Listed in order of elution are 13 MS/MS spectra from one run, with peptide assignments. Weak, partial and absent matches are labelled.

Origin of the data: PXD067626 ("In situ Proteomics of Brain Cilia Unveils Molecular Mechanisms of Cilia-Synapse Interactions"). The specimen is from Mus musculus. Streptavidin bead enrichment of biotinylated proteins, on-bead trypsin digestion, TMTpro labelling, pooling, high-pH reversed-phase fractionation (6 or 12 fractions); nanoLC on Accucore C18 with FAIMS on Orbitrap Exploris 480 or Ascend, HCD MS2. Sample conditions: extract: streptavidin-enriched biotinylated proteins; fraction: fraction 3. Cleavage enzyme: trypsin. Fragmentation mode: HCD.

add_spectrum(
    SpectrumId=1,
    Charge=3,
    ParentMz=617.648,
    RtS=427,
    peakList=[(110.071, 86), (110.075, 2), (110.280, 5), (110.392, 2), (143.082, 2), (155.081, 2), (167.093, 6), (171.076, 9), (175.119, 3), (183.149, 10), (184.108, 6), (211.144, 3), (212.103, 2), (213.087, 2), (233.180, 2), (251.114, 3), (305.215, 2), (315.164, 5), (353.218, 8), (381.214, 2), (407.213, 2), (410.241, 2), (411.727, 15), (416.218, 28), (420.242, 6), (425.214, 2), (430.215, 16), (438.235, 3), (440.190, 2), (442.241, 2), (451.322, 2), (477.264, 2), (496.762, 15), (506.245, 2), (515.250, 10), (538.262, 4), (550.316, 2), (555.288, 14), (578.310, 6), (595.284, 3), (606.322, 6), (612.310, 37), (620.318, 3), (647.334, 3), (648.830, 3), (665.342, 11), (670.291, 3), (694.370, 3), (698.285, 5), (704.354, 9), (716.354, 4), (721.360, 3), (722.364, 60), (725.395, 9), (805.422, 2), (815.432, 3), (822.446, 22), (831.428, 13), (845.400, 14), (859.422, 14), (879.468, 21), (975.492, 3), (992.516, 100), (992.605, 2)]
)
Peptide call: [+304.2071]-DGTSGHP[+15.9949]GPIGP[+15.9949]P[+15.9949]GPR
Probability: 0.70
Neutral mass: 1849.922 Da
Matched peaks: 175.119 (y1) | 442.241 (y4) | 555.288 (y5) | 612.310 (y6) | 725.395 (y7) | 822.446 (y8) | 411.727 (y8^2) | 879.468 (y9) | 992.516 (y10) | 496.762 (y10^2) | 716.354 (y15^2) | 420.242 (b1) | 477.264 (b2) | 578.310 (b3) | 665.342 (b4) | 722.364 (b5) | 859.422 (b6) | 430.215 (b6^2) | 515.250 (b8^2) | 620.318 (b10^2) | 648.830 (b11^2) | 425.214 (y4-17) | 538.262 (y5-17) | 595.284 (y6-17) | 805.422 (y8-17) | 975.492 (y10-17) | 647.334 (b4-18) | 704.354 (b5-18) | 506.245 (b8-18^2) | 550.316 (a3) | 694.370 (a5) | 831.428 (a6) | 143.082 (int. P[+15.9949]G-28) | 155.081 (int. GP) | 171.076 (int. P[+15.9949]G) | 183.149 (int. PI-28) | 211.144 (int. PI) | 251.114 (int. HP[+15.9949]) | 381.214 (int. P[+15.9949]GPI) | 438.235 (int. P[+15.9949]GPIG) | 110.071 (immonium H) | 305.215 (cleaved tag)

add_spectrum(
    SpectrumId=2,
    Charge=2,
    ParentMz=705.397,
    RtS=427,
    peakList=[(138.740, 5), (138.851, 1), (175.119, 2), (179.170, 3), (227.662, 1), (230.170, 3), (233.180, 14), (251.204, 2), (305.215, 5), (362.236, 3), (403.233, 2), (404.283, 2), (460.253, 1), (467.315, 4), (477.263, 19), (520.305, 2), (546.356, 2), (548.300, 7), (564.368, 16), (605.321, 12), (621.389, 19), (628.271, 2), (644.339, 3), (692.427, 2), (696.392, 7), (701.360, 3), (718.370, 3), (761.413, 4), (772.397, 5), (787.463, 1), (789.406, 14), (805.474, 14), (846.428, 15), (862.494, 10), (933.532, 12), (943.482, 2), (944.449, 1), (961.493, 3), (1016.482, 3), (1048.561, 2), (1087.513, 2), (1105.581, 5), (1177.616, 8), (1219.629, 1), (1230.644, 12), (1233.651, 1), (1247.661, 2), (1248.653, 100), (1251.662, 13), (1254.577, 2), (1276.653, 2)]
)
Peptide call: [+304.2071]-GDAGP[+15.9949]AGP[+15.9949]K[+304.2071]
Probability: 0.90
Elemental formula: C48[13C]14H102N12[15N]4O20
Neutral mass: 1408.779 Da
Matched peaks: 564.368 (y2) | 621.389 (y3) | 692.427 (y4) | 805.474 (y5) | 862.494 (y6) | 933.532 (y7) | 1048.561 (y8) | 362.236 (b1) | 477.263 (b2) | 548.300 (b3) | 605.321 (b4) | 718.370 (b5) | 789.406 (b6) | 846.428 (b7) | 546.356 (y2-18) | 520.305 (a3) | 761.413 (a6) | 696.392 (precursor-18^2) | 305.215 (cleaved tag)

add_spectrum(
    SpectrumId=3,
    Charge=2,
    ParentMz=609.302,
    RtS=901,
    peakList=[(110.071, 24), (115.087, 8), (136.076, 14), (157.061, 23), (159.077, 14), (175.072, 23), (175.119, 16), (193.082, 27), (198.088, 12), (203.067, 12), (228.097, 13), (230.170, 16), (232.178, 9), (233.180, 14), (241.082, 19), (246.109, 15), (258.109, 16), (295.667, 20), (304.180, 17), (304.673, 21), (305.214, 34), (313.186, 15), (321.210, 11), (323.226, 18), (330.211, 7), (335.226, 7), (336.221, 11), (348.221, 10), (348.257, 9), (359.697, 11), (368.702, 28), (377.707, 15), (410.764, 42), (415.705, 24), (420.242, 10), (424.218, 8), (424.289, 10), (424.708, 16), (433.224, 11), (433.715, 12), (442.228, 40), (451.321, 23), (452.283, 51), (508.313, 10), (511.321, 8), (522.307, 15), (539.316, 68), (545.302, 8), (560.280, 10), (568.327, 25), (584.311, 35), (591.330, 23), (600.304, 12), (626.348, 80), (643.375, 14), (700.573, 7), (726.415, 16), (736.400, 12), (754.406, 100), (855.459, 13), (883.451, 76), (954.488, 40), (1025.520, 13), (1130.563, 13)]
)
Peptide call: [+304.2071]-FSSQEAASS
Probability: 0.99
Elemental formula: C45[13C]7H81N11[15N]2O20
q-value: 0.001
Neutral mass: 1216.589 Da
Matched peaks: 193.082 (y2) | 452.283 (b1) | 539.316 (b2) | 626.348 (b3) | 754.406 (b4) | 883.451 (b5) | 954.488 (b6) | 1025.520 (b7) | 175.072 (y2-18) | 246.109 (y3-18) | 736.400 (b4-18) | 424.289 (a1) | 511.321 (a2) | 726.415 (a4) | 855.459 (a5) | 305.214 (cleaved tag)

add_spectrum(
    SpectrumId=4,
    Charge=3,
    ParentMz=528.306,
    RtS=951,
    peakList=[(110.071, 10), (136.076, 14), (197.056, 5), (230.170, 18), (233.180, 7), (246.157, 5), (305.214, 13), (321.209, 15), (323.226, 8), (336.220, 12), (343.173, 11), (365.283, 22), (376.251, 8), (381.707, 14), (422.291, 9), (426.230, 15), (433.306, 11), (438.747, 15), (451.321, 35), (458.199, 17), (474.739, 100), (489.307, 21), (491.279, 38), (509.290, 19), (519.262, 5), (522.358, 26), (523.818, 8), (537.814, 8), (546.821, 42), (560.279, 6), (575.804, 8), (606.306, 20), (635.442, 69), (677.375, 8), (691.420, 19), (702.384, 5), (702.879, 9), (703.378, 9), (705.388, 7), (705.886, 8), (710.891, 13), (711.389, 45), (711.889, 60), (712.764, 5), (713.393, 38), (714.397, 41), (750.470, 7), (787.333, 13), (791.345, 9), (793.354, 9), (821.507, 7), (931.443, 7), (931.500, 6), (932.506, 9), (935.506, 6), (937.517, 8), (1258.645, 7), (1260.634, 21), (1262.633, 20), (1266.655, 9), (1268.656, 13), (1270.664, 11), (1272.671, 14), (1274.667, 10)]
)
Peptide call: [+304.2071]-ADDRADLAK[+304.2071]
Probability: 0.99
Elemental formula: C55[13C]14H117N15[15N]4O22
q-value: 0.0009
Neutral mass: 1581.896 Da
Matched peaks: 451.321 (y1) | 522.358 (y2) | 635.442 (y3) | 750.470 (y4) | 821.507 (y5) | 489.307 (y6^2) | 546.821 (y7^2) | 376.251 (b1) | 491.279 (b2) | 606.306 (b3) | 381.707 (b4^2) | 474.739 (b6^2) | 537.814 (y7-18^2) | 931.443 (b6-17) | 343.173 (int. DRA) | 458.199 (int. DDRA) | 305.214 (cleaved tag)

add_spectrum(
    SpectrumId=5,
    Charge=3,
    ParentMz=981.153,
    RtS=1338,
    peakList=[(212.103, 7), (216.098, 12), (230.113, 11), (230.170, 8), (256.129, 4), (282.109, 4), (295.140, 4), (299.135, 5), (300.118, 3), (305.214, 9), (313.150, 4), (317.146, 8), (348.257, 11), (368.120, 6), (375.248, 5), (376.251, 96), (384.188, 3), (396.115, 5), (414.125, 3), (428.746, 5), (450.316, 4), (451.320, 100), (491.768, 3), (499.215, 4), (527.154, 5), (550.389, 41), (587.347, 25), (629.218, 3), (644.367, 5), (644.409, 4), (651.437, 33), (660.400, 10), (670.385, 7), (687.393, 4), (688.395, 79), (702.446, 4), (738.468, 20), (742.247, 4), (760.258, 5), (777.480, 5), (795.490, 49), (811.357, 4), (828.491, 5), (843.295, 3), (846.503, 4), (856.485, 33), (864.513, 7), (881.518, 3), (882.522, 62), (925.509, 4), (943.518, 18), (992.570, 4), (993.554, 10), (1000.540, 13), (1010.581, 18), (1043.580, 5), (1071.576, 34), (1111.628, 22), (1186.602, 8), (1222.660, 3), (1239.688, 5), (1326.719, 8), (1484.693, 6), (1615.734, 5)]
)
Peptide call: [+304.2071]-APNTPASGAN[-17.0265]GDGSMSQTQSGSTVK[+304.2071]
Probability: 0.70
Neutral mass: 2940.437 Da
Matched peaks: 451.320 (y1) | 550.389 (y2) | 651.437 (y3) | 738.468 (y4) | 795.490 (y5) | 882.522 (y6) | 1010.581 (y7) | 1111.628 (y8) | 1239.688 (y9) | 1326.719 (y10) | 376.251 (b1) | 587.347 (b3) | 688.395 (b4) | 856.485 (b6) | 943.518 (b7) | 1000.540 (b8) | 1071.576 (b9) | 1484.693 (b14) | 1615.734 (b15) | 777.480 (y5-18) | 864.513 (y6-18) | 992.570 (y7-18) | 993.554 (y7-17) | 1222.660 (y9-17) | 670.385 (b4-18) | 925.509 (b7-18) | 348.257 (a1) | 660.400 (a4) | 828.491 (a6) | 1043.580 (a9) | 212.103 (int. PN) | 216.098 (int. NT) | 230.113 (int. QT) | 256.129 (int. PAS) | 295.140 (int. PNT-18) | 299.135 (int. SQT-18) | 313.150 (int. PNT) | 317.146 (int. SQT) | 384.188 (int. NTPA) | 305.214 (cleaved tag)

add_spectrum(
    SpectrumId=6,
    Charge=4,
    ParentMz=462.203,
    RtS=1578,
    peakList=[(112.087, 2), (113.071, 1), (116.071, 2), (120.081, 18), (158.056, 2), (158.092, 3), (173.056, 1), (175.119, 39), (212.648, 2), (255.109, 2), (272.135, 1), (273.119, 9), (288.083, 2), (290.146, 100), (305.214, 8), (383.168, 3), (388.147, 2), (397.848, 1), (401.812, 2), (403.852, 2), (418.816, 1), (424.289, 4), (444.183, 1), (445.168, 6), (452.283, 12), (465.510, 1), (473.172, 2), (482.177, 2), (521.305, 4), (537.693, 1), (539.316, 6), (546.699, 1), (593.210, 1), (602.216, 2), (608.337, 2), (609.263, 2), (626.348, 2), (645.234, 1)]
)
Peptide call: [+304.2071]-FSSQEAASSFGDDR plus a calcium ion in place of two protons (+37.947 Da), site not determined
Probability: 0.90
Neutral mass: 1844.783 Da
Matched peaks: 175.119 (y1) | 290.146 (y2) | 609.263 (y5) | 546.699 (y10^2) | 452.283 (b1) | 539.316 (b2) | 626.348 (b3) | 158.092 (y1-17) | 272.135 (y2-18) | 273.119 (y2-17) | 388.147 (y3-17) | 444.183 (y4-18) | 445.168 (y4-17) | 537.693 (y10-18^2) | 602.216 (y11-17^2) | 645.234 (y12-18^2) | 521.305 (b2-18) | 608.337 (b3-18) | 424.289 (a1) | 173.056 (int. GD) | 288.083 (int. GDD) | 112.087 (immonium R-17) | 120.081 (immonium F) | 305.214 (cleaved tag)

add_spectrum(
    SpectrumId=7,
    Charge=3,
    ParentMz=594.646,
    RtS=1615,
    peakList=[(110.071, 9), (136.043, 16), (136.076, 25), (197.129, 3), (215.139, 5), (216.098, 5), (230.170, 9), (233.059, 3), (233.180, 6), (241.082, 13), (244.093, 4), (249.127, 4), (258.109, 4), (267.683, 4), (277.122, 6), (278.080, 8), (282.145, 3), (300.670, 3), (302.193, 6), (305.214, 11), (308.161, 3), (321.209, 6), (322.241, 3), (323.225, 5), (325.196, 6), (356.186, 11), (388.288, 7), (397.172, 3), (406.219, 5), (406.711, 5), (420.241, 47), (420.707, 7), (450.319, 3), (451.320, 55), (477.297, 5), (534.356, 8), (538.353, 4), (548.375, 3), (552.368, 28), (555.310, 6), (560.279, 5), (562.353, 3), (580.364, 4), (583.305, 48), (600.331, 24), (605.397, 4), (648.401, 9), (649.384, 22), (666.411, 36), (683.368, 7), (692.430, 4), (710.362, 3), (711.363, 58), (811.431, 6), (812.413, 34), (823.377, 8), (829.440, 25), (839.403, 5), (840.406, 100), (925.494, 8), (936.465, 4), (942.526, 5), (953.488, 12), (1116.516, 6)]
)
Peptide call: [+304.2071]-DYQELM[+31.9898]NTK[+304.2071]
Probability: 0.90
Elemental formula: C64[13C]14H126N14[15N]4O26S
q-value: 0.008
Neutral mass: 1780.916 Da
Matched peaks: 451.320 (y1) | 552.368 (y2) | 666.411 (y3) | 829.440 (y4) | 942.526 (y5) | 420.241 (b1) | 583.305 (b2) | 711.363 (b3) | 840.406 (b4) | 953.488 (b5) | 1116.516 (b6) | 534.356 (y2-18) | 267.683 (y2-18^2) | 648.401 (y3-18) | 649.384 (y3-17) | 325.196 (y3-17^2) | 811.431 (y4-18) | 812.413 (y4-17) | 406.219 (y4-18^2) | 406.711 (y4-17^2) | 925.494 (y5-17) | 823.377 (b4-17) | 936.465 (b5-17) | 555.310 (a2) | 683.368 (a3) | 216.098 (int. NT) | 249.127 (int. LM[+31.9898]-28) | 258.109 (int. QE) | 277.122 (int. LM[+31.9898]) | 278.080 (int. M[+31.9898]N) | 136.076 (immonium Y) | 305.214 (cleaved tag)

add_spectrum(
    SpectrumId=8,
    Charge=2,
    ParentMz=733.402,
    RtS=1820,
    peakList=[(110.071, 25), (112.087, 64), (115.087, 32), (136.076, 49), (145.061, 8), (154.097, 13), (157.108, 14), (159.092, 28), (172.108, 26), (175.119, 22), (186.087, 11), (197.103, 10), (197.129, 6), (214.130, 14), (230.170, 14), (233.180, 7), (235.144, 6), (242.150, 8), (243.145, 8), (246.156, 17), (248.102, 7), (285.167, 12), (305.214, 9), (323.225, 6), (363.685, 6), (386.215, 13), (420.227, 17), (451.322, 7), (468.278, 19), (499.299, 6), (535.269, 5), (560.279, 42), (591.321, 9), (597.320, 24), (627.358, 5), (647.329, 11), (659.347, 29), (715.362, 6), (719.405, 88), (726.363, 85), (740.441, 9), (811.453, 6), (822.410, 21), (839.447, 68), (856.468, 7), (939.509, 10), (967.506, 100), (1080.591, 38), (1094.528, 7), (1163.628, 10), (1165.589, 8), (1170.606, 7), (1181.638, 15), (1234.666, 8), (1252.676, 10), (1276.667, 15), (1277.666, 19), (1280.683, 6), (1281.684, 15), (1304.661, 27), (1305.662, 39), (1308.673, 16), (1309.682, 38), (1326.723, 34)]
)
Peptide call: no confident match
Neutral mass: 1464.789 Da

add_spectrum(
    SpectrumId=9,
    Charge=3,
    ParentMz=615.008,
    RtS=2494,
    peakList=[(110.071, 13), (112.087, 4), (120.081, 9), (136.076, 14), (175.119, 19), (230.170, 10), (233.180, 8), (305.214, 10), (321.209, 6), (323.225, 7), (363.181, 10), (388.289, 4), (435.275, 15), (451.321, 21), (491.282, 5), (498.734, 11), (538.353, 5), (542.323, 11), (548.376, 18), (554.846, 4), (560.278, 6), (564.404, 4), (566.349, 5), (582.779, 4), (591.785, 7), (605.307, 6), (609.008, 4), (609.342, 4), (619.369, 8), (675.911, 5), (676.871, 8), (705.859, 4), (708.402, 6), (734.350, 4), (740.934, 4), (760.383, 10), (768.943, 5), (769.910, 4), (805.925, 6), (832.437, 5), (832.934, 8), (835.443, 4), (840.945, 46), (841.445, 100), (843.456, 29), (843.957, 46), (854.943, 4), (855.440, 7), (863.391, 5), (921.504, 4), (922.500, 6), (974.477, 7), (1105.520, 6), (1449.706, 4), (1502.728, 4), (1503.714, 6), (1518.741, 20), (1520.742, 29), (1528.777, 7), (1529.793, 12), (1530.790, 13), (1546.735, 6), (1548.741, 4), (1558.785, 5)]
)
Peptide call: none found
Neutral mass: 1842.002 Da

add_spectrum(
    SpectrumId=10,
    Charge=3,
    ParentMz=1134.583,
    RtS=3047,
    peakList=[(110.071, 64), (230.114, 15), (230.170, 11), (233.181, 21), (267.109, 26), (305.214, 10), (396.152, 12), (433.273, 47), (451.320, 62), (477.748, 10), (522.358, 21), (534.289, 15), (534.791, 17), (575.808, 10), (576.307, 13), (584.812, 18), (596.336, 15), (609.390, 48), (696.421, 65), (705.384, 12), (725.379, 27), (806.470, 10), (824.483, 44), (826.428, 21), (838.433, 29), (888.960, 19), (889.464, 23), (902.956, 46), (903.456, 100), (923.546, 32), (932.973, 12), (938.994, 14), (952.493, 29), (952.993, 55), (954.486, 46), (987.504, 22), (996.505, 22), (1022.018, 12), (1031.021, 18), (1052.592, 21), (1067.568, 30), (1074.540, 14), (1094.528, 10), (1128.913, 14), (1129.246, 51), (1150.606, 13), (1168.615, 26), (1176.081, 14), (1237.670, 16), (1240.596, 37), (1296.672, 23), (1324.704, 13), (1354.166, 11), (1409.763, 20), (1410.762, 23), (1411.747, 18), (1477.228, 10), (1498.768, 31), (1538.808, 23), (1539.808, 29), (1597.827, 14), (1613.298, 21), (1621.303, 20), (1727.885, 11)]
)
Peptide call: [+304.2071]-QYETQITQIEHEVSSSGQEVQSSAK[+304.2071]
Probability: 0.99
Elemental formula: C132[13C]14H235N35[15N]4O53
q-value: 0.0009
Neutral mass: 3400.727 Da
Matched peaks: 451.320 (y1) | 522.358 (y2) | 609.390 (y3) | 696.421 (y4) | 824.483 (y5) | 923.546 (y6) | 1052.592 (y7) | 1237.670 (y9) | 1324.704 (y10) | 1411.747 (y11) | 1498.768 (y12) | 1597.827 (y13) | 433.273 (b1) | 596.336 (b2) | 725.379 (b3) | 826.428 (b4) | 954.486 (b5) | 1067.568 (b6) | 1168.615 (b7) | 1296.672 (b8) | 1409.763 (b9) | 1538.808 (b10) | 838.433 (b11^2) | 902.956 (b12^2) | 952.493 (b13^2) | 806.470 (y5-18) | 1150.606 (b7-18) | 1128.913 (precursor-17^3) | 230.114 (int. TQ) | 267.109 (int. EH) | 396.152 (int. EHE) | 110.071 (immonium H) | 305.214 (cleaved tag) | 952.993 (b13^2 iso1) | 1129.246 (precursor-17^3 iso1) | 1410.762 (b9 iso1) | 1539.808 (b10 iso1)

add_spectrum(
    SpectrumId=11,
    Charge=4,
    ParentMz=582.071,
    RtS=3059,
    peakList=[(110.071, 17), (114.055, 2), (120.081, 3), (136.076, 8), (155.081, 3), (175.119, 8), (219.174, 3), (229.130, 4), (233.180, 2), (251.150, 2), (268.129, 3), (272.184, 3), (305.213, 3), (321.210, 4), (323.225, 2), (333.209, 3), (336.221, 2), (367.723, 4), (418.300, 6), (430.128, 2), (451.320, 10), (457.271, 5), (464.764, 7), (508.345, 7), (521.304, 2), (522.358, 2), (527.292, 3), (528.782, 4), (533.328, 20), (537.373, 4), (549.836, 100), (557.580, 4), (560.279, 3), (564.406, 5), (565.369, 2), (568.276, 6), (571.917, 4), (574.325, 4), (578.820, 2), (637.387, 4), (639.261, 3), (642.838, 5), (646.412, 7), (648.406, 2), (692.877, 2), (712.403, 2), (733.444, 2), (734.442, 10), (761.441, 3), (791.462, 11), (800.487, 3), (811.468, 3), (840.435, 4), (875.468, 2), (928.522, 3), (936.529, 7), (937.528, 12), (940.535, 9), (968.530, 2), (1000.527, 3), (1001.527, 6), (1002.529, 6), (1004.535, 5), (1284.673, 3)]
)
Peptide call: [+304.2071]-LDIDT[-18.0106]PDIDIHGPEGK[+304.2071]
Probability: 0.75
Not ruled out: [+304.2071]-LDIDTPD[-18.0106]IDIHGPEGK[+304.2071] 0.10
These differ only in where the modification sits.
Neutral mass: 2324.255 Da
Matched peaks (top candidate): 451.320 (y1) | 508.345 (y2) | 637.387 (y3) | 734.442 (y4) | 367.723 (y4^2) | 791.462 (y5) | 928.522 (y6) | 464.764 (y6^2) | 521.304 (y7^2) | 578.820 (y8^2) | 692.877 (y10^2) | 840.435 (y13^2) | 418.300 (b1) | 533.328 (b2) | 646.412 (b3) | 761.441 (b4) | 1284.673 (b9) | 733.444 (a4) | 110.071 (immonium H) | 305.213 (cleaved tag)

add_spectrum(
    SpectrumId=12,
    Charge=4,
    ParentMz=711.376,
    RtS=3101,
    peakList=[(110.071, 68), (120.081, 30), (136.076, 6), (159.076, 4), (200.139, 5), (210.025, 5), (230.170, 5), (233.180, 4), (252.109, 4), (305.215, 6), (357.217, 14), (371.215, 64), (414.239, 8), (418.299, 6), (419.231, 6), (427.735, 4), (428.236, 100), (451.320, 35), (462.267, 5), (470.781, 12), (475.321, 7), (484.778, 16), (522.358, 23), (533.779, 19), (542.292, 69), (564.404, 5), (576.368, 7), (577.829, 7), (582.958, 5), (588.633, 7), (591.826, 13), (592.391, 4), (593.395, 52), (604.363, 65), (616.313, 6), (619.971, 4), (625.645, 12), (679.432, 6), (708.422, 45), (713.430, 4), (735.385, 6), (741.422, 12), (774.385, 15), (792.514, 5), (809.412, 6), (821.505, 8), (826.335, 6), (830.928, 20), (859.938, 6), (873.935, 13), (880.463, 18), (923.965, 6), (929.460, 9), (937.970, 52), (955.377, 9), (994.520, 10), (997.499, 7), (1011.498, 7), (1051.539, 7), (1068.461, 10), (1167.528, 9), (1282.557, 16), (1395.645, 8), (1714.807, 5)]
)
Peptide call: [+304.2071]-LGEHNINVLEGNEQFVNSAK[+304.2071] with a sodium ion in place of a proton (+21.982 Da); the site is not settled
Probability: 0.40
Neutral mass: 2841.475 Da
Matched peaks: 451.320 (y1) | 522.358 (y2) | 994.520 (y15^2) | 1051.539 (y16^2) | 418.299 (b1) | 475.321 (b2) | 604.363 (b3) | 741.422 (b4) | 371.215 (b4^2) | 428.236 (b5^2) | 484.778 (b6^2) | 419.231 (b5-18^2) | 576.368 (a3) | 713.430 (a4) | 159.076 (int. SA) | 252.109 (int. HN) | 110.071 (immonium H) | 120.081 (immonium F) | 305.215 (cleaved tag)

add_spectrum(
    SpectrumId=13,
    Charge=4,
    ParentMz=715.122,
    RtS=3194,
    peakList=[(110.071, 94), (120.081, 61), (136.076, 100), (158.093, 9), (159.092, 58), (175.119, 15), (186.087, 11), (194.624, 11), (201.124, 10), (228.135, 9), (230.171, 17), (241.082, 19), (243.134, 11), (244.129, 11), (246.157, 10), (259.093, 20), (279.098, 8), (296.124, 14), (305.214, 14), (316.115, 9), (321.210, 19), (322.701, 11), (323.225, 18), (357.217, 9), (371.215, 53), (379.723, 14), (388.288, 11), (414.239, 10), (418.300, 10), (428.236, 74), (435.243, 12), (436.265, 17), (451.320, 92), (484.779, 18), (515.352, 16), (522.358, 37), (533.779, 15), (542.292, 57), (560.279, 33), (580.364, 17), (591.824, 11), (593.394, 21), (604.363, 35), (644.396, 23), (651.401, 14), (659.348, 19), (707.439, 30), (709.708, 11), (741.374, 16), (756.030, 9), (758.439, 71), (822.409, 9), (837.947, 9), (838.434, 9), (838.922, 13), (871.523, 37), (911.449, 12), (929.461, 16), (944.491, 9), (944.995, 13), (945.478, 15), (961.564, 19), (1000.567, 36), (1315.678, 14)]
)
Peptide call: [+304.2071]-LGEHNIDVLEGNEQFINAAK[+304.2071] with a calcium ion in place of two protons (+37.947 Da) (unlocalised)
Probability: 0.90
Neutral mass: 2856.459 Da
Matched peaks: 451.320 (y1) | 522.358 (y2) | 593.394 (y3) | 707.439 (y4) | 418.300 (b1) | 604.363 (b3) | 371.215 (b4^2) | 428.236 (b5^2) | 484.779 (b6^2) | 542.292 (b7^2) | 591.824 (b8^2) | 533.779 (b7-17^2) | 158.093 (int. NA-28) | 186.087 (int. NA) | 228.135 (int. NI) | 243.134 (int. LE) | 110.071 (immonium H) | 120.081 (immonium F) | 305.214 (cleaved tag)